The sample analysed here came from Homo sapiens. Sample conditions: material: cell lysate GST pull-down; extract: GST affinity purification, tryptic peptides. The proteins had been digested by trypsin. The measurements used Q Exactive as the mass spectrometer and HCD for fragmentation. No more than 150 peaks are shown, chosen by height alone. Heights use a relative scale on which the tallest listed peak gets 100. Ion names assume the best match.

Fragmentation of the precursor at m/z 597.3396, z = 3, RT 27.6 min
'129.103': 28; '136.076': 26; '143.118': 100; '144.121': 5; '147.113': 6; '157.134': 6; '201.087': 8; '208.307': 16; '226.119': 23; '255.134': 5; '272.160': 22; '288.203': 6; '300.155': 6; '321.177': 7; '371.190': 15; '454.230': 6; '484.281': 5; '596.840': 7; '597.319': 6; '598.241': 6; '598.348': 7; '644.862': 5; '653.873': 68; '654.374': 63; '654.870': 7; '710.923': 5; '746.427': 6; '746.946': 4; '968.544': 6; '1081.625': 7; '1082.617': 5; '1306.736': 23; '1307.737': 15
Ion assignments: 129.103 y1-H2O, 136.076 Y immonium, 143.118 a1, 144.121 a1 iso1, 147.113 y1, 201.087 EA internal, 226.119 PQ internal, 272.160 a2, 300.155 b2, 321.177 y3, 371.190 b3, 454.230 PQID internal, 484.281 b4, 644.862 y11-H2O^2+, 653.873 y11^2+, 654.374 y11^2+ iso1, 654.870 y11^2+ iso2, 968.544 y8, 1081.625 y9, 1306.736 y11, 1307.737 y11 iso1
Best hit: [Carbamidomethyl]-IEAIPQIDKYLKSSK 0.60; or IE[Carbamidomethyl]AIPQIDKYLKSSK 0.15; or other 0.25
Too few site-determining ions to place the modification firmly.
Observed mass: 1788.997 Da